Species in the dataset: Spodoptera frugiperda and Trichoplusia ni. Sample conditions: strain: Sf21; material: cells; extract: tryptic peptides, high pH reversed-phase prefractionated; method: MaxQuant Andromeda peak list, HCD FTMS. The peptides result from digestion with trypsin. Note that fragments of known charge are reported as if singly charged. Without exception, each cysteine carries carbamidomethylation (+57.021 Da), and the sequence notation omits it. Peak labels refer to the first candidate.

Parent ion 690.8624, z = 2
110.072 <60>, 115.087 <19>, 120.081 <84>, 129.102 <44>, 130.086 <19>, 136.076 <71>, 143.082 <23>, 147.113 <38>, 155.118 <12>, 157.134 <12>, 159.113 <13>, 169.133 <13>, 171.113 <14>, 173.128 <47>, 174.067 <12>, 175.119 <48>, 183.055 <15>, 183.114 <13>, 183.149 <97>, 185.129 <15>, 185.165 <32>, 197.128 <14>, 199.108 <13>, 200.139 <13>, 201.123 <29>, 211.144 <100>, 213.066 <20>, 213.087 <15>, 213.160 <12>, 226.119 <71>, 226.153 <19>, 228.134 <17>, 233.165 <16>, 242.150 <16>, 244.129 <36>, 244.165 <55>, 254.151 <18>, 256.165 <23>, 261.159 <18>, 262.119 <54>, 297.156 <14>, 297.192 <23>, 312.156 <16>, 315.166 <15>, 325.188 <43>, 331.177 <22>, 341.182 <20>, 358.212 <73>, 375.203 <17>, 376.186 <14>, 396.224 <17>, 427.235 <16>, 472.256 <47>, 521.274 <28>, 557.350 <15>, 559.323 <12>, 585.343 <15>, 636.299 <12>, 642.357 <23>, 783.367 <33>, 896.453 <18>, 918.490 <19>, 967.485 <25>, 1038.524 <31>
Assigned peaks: 147.113: y1; 244.165: y2; 358.212: y3; 521.274: y4; 636.299: y5; 783.367: y6; 896.453: y7; 967.485: y8; 1038.524: y9; 143.082: b2; 244.129: b3; 129.102: y1-H2O; 130.086: y1-NH3; 226.153: y2-H2O; 341.182: y3-NH3; 226.119: b3-H2O; 325.188: b4-H2O; 396.224: b5-H2O; 115.087: a2; 242.150: internal VAA; 256.165: internal AAL; 376.186: internal LFD; 120.081: F immonium; 136.076: Y immonium
First choice: AATVAALFDYNPK
Conf.: secure
Elemental formula: C64H97N15O19
Calculated monoisotopic mass: 1379.7085 Da
Mass error: +1.3 ppm
Explained intensity: 46%
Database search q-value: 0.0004
Precursor neutral mass: 1379.710 Da